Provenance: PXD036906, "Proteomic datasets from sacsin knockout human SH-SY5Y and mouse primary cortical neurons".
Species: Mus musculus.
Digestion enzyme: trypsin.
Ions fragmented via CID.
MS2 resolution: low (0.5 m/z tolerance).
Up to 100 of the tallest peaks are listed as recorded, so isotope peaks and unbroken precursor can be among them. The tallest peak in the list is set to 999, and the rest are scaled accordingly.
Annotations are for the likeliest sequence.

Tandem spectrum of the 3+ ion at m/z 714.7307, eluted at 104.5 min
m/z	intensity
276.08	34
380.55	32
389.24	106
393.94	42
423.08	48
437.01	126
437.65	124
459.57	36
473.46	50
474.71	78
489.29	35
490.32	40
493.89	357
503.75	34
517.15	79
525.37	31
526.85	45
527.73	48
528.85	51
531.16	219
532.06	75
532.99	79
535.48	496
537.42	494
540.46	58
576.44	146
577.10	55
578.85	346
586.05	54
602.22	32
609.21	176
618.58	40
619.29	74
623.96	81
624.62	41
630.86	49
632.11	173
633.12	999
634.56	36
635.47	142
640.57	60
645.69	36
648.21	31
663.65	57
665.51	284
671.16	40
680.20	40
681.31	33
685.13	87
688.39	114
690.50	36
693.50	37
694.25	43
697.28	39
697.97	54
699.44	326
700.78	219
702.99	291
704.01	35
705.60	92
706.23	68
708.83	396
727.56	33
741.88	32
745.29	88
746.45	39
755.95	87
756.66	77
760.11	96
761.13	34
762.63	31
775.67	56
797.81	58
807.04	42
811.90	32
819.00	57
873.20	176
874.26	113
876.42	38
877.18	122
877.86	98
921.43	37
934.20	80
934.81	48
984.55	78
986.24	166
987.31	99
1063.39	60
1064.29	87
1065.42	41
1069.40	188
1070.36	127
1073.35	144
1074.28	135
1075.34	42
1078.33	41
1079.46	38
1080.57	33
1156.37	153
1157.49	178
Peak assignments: {"437.01": "b6++", "517.15": "y5", "531.16": "b3", "532.06": "b3 isotope", "535.48": "y10++", "578.85": "y11++", "632.11": "y6", "635.47": "y12++", "699.44": "b11++", "708.83": "p-H2O+++", "745.29": "y7", "746.45": "y7 isotope", "755.95": "b12++", "760.11": "b5", "761.13": "b5 isotope", "873.20": "b6", "874.26": "b6 isotope", "877.18": "b15++", "934.20": "b16++", "986.24": "b7", "987.31": "b7 isotope", "1069.40": "y10", "1070.36": "y10 isotope", "1073.35": "b8", "1156.37": "y11"}
Match: [TMT6plex]-GMIDNLLSPNLIDGALTR [confident]
Modified residues: a TMT 6/10/11-plex tag on the N-terminus
Elemental formula: C90[13C]4H161N24[15N]O29S
Intensity explained: 38%
Bonds covered: 10 of 17
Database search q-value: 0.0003
Organism: Mus musculus
Observed mass: 2141.170 Da
Residues whose order the peaks leave open: G1-I3, D4-N5, P9-L11, G14-A15, T17-R18